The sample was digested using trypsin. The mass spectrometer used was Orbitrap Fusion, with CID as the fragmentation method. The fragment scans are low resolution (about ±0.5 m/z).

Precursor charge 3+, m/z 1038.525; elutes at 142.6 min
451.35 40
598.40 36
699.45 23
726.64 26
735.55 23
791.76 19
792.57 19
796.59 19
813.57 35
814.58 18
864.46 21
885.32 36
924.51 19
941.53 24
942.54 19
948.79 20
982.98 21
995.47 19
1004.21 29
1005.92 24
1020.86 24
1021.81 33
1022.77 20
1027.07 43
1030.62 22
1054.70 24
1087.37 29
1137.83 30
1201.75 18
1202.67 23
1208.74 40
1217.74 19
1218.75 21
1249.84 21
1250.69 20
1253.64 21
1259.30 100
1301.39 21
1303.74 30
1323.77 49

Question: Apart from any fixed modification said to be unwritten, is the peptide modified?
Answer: Yes, specifically a TMTpro tag on the N-terminus and a TMTpro tag on K21.

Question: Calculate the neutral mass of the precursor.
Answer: That works out to 3112.553 Da: (m/z − 1.00728) × 3.

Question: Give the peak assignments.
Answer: 451.35 y1; 598.40 y2; 699.45 y3; 813.57 y4; 941.53 y5; 1054.70 y6; 1217.74 y7; 864.46 b5; 1253.64 b8; 791.76 b11^2; 885.32 b13^2; 1030.62 b15^2; 1087.37 b16^2; 924.51 y5-17; 1021.81 b15-18^2; 1249.84 b19-18^2; 735.55 b10^2 or b4; 995.47 b6 or y14^2; 814.58 y4 M+1

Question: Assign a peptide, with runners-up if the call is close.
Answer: [TMTpro]-ETSIEMEESELDAQYLQNTFK[TMTpro]
Match confidence: confident, 99%

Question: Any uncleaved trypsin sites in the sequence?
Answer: Missed cleavages: none.

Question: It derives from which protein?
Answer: Breast cancer type 1 susceptibility protein (BRCA1, P38398), residues 842 to 862.

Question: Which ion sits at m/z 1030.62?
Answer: At m/z 1030.62: b15^2, corresponding to the first 15 residues (ETSIEMEESELDAQY), charge 2+.

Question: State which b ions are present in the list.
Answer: b5, b8, b11, b13, b15 and b16.